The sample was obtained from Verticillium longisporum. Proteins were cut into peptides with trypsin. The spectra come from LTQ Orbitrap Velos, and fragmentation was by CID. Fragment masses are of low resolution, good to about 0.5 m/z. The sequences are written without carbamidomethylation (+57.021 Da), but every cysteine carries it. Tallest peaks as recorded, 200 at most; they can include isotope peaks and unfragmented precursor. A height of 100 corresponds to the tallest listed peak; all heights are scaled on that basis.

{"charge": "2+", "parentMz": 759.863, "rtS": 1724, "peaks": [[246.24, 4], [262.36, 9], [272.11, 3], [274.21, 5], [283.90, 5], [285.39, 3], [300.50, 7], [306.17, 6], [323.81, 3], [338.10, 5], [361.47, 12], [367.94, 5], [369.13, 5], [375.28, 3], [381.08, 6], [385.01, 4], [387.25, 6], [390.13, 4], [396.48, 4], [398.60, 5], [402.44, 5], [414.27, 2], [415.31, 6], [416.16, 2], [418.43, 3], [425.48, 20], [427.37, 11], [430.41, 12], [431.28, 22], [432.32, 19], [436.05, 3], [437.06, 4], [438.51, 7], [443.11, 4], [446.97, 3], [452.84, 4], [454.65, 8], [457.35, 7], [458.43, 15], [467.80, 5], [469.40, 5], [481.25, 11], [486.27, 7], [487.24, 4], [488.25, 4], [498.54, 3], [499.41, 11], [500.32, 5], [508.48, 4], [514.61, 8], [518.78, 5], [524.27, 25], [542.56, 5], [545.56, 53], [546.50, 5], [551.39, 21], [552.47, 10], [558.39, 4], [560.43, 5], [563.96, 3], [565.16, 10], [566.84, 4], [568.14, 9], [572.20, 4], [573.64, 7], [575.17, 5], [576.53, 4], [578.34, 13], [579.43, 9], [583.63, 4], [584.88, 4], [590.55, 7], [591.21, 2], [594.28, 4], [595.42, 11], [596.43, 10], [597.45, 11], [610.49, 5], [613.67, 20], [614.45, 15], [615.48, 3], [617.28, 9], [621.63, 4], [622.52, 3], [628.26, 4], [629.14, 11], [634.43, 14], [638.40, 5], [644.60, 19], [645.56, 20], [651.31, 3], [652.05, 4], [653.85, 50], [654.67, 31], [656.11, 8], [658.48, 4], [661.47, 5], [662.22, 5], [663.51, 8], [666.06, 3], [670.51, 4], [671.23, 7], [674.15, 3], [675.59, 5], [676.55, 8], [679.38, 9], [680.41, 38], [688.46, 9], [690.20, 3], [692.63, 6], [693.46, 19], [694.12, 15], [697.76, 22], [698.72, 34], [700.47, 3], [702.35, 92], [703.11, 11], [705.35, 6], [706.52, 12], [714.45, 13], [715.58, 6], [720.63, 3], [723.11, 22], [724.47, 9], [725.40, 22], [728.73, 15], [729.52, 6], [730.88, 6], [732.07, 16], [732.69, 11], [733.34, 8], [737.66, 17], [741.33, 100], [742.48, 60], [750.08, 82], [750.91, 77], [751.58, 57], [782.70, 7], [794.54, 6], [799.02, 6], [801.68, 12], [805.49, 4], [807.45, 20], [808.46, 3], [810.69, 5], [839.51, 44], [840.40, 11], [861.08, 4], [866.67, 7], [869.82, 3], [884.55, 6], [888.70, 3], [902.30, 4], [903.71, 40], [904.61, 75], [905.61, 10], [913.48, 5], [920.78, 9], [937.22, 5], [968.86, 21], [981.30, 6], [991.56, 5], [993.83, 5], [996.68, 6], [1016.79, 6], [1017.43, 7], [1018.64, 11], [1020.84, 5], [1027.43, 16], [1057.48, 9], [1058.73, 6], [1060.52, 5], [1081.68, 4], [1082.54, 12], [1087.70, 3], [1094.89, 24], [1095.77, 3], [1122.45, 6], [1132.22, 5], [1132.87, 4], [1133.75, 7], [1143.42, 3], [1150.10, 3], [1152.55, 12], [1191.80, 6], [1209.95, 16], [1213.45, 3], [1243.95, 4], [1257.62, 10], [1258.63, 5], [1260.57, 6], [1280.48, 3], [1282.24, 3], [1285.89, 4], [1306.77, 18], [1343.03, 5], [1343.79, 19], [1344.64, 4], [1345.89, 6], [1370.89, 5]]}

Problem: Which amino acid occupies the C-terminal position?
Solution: The residue is arginine (R).

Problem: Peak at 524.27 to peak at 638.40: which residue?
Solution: The gap equals 114.13 and corresponds to asparagine (N), which has a residue mass of 114.04.

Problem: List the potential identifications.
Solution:
- DPPQLENSNVYSR [firm, 99%]

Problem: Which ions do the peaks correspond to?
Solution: 262.36 is y2; 425.48 is y3; 524.27 is y4; 551.39 is b5; 552.47 is b5 isotope; 638.40 is y5; 653.85 is y11(2+); 680.41 is b6; 702.35 is y12(2+); 725.40 is y6; 794.54 is b7; 839.51 is y7; 840.40 is y7 isotope; 1081.68 is y9; 1257.62 is b11; 1258.63 is b11 isotope; 1306.77 is y11

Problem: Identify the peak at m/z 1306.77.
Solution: Identity of m/z 1306.77: y11 - the last 11 residues (PQLENSNVYSR), charge 1+.